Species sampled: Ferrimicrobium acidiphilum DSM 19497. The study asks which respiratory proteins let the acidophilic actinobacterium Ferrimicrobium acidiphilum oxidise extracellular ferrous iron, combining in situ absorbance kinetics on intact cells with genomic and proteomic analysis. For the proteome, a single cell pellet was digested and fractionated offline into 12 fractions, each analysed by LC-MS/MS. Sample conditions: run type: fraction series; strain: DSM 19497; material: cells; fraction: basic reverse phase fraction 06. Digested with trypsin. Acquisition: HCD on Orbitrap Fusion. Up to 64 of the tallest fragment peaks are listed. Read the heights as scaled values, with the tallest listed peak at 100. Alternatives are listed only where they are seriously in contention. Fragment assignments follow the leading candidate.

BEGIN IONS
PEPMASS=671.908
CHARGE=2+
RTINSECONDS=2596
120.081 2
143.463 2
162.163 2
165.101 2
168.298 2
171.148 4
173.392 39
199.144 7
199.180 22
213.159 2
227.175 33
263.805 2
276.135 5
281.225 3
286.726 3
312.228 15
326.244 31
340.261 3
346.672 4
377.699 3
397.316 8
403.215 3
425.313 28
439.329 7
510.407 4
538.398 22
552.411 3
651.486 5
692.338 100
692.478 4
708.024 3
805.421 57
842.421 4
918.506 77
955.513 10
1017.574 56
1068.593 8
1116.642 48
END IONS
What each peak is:
ion	m/z
y6+	692.338
y6++	346.672
y7+	805.421
y7++	403.215
y8+	918.506
y9+	1017.574
y10+	1116.642
b2+	227.175
b3+	326.244
b4+	425.313
b5+	538.398
b6+	651.486
a2+	199.180
a4+	397.316
VV-CO internal	171.148
VV internal	199.144
IV internal	213.159
IVV internal	312.228
immonium F	120.081
Rank 1: LIVVIIPSFGER 90%
Intensity explained: 83%; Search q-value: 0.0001; Protein's organism: Ferrimicrobium acidiphilum; Precursor neutral mass: 1341.801 Da